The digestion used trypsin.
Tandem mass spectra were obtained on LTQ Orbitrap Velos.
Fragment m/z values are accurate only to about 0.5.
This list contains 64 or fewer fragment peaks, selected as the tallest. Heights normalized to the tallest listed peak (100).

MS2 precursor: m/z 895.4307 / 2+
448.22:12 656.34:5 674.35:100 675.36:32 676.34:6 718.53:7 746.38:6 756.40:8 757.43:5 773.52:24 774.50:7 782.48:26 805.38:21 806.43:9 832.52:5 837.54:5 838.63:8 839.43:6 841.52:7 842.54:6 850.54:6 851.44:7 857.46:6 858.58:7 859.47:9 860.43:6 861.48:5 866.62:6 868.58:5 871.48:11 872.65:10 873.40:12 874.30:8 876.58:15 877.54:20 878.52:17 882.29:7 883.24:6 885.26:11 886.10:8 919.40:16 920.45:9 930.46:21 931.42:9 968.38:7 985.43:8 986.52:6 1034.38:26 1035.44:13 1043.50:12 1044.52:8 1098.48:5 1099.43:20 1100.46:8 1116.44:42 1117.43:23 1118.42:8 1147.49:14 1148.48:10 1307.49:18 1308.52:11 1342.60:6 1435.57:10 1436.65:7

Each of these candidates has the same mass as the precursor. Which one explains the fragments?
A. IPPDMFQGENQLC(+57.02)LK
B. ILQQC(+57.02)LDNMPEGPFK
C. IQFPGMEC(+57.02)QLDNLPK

(B)
Per candidate, the matched b and y ions number 2 for A, 16 for B and 4 for C.

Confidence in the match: almost certain, 99%
Identified fragments:
448.22: y4
656.34: y6-H2O
674.35: y6
675.36: y6 iso1
756.40: b6
757.43: b6 iso1
782.48: y13++
805.38: y7
806.43: y7 iso1
871.48: b7
919.40: y8
920.45: y8 iso1
968.38: b8-NH3
985.43: b8
986.52: b8 iso1
1034.38: y9
1035.44: y9 iso1
1098.48: b9-H2O
1099.43: b9-NH3
1100.46: b9-NH3 iso1
1116.44: b9
1117.43: b9 iso1
1147.49: y10
1148.48: y10 iso1
1307.49: y11
1308.52: y11 iso1
1342.60: b11
1435.57: y12
1436.65: y12 iso1